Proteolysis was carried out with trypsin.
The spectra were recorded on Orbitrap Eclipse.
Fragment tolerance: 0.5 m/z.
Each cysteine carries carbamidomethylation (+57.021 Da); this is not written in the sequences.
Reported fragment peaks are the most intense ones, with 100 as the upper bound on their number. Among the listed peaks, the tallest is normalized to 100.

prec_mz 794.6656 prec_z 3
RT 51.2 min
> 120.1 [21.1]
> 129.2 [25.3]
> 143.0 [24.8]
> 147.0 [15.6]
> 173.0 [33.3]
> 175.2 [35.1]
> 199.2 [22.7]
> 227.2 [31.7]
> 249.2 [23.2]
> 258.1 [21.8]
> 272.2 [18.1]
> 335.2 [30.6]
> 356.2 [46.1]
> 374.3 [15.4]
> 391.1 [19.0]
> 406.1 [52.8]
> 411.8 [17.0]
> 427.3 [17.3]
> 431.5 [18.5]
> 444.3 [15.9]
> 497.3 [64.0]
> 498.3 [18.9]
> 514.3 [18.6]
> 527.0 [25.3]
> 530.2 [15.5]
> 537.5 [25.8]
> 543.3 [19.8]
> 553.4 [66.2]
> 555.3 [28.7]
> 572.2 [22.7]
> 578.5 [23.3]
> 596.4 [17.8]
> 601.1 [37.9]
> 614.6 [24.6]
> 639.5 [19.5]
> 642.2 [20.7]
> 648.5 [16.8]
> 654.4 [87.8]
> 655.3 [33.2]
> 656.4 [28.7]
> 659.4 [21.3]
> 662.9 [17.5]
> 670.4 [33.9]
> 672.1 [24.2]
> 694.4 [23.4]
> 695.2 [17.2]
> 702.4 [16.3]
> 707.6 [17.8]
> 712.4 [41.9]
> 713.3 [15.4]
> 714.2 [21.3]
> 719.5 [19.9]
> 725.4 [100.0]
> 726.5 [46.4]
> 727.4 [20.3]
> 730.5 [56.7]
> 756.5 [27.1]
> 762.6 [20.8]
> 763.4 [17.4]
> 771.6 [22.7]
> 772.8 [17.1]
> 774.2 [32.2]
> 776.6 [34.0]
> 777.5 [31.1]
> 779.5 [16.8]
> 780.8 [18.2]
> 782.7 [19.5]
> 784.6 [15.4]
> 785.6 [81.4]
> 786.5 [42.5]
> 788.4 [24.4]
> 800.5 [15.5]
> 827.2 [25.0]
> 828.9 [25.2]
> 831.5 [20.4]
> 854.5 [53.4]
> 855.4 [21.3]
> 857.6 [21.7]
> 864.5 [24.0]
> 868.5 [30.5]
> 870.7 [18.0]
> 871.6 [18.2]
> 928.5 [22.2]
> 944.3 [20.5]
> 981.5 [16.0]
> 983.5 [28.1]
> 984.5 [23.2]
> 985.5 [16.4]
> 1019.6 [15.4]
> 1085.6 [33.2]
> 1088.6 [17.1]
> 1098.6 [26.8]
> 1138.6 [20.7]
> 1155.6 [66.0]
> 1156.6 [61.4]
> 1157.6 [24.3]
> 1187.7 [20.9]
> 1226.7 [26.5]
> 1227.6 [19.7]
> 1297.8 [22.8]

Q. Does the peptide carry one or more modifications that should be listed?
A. Negative.

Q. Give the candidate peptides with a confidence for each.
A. AAADGGASEPEEAAGDEEATFACR 0.99

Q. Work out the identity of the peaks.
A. {"immonium F": 120.1, "y1": 175.2, "y2": 335.2, "y3": 406.1, "b7": 514.3, "b12^2": 543.3, "y4": 553.4, "b14^2": 614.6, "y5": 654.4, "y5+i": 655.3, "b9-18": 712.4, "b9-18+i": 713.3, "y13^2": 714.2, "y6": 725.4, "y6+i": 726.5, "b9": 730.5, "y15^2": 827.2, "y7": 854.5, "y7+i": 855.4, "a11": 928.5, "y8": 983.5, "y9": 1098.6, "y10-17 or b13-18": 1138.6, "y10": 1155.6, "y11": 1226.7, "y12": 1297.8}

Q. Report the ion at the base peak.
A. You are looking at y6 at m/z 725.4, which corresponds to the last 6 residues (ATFACR), charge 1+.

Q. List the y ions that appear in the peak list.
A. y1, y2, y3, y4, y5, y6, y7, y8, y9, y10, y11, y12, y13 and y15.